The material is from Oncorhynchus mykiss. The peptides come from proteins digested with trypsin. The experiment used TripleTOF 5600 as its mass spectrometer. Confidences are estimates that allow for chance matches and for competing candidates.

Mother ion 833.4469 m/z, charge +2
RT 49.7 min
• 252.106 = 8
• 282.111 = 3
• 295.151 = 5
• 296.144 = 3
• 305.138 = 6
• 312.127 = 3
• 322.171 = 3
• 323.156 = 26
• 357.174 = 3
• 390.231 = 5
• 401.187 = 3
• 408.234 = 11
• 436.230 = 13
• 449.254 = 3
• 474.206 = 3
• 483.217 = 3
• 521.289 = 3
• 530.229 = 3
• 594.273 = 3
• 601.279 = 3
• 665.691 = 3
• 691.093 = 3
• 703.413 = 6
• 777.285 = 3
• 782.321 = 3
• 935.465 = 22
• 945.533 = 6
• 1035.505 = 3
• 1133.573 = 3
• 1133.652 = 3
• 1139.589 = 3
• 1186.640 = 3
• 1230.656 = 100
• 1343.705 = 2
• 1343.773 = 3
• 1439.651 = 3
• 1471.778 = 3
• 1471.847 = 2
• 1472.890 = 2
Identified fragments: y4 (521.289), y8 (935.465), y10 (1133.573), y11 (1230.656), y12 (1343.705), y14 (1471.778), b3 (252.106), b5 (436.230), b4-H2O (305.138), a5 (408.234)
ID: HGGAIPVVPTSEFQAR
Posterior probability: 0.90
Alternatives: -
Mods: none | Molecular formula: C74H116N22O22 | Precursor mass error: +9.5 ppm | Measured neutral mass: 1664.879 Da